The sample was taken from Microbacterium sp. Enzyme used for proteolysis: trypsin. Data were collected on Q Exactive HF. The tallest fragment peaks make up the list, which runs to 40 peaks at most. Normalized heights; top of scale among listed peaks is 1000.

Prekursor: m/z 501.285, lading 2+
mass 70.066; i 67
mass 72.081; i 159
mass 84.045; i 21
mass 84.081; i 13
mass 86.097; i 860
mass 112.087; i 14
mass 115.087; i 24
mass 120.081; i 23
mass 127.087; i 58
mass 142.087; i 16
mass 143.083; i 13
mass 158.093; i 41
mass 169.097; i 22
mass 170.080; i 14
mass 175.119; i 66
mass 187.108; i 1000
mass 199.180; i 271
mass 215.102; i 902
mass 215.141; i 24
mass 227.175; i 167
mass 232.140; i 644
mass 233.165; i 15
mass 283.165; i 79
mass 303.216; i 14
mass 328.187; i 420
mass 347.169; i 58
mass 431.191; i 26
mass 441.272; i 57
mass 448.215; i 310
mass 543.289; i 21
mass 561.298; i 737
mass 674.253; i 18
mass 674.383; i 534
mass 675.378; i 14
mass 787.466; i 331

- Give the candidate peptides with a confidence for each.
  1. DVLLLTDGR 99%

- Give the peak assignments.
  187.108 = a2, 215.102 = b2, 86.097 = immonium L/I, 561.298 = y5, 232.140 = y2, 674.383 = y6, 328.187 = b3, 787.466 = y7, 448.215 = y4, 199.180 = int(LL-CO), 227.175 = int(LL), 72.081 = immonium V, 175.119 = y1, 347.169 = y3, 441.272 = b4, 158.093 = y1-NH3, 431.191 = y4-NH3, 215.141 = int(LT), 543.289 = y5-H2O, 112.087 = immonium R-NH3

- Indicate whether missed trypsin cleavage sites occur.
  It has none.

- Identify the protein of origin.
  Dihydroxy-acid dehydratase (ilvD, A0A4Y3QME5, Microbacterium testaceum), residues 478 to 486 (other genes whose proteins hold it: 1).